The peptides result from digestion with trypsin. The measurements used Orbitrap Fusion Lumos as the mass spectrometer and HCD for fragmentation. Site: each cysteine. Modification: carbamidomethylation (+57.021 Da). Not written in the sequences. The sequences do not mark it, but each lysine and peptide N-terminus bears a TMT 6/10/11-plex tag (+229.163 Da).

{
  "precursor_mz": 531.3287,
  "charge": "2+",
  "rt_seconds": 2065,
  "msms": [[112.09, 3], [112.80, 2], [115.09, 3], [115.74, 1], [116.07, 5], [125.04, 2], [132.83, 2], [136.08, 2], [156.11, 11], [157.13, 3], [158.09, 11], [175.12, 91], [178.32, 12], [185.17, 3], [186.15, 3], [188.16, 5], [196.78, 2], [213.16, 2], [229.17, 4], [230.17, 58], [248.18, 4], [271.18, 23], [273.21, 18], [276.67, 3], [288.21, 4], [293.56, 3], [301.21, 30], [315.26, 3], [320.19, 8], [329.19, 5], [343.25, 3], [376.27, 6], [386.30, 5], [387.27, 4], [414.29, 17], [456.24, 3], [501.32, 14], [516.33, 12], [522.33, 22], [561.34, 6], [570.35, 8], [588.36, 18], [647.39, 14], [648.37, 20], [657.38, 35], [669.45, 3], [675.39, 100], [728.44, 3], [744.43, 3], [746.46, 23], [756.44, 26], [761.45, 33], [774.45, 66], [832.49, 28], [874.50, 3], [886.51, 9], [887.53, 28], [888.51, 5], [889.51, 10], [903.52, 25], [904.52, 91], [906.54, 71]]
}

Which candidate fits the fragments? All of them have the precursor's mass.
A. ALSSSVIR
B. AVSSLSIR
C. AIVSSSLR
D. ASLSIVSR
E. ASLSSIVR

Answer: A

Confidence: confident, 99%
Fragment annotation:
immonium R-NH3 112.09
y1-NH3 158.09
y1 175.12
whole tag 230.17
y2-NH3 271.18
a1 273.21
y2 288.21
b1 301.21
a2 386.30
y3 387.27
b2 414.29
b3 501.32
precursor-H2O 2+ 522.33
y5 561.34
b4-H2O 570.35
b4 588.36
a5 647.39
y6 648.37
b5-H2O 657.38
b5 675.39
y7-NH3 744.43
a6 746.46
b6-H2O 756.44
y7 761.45
b6 774.45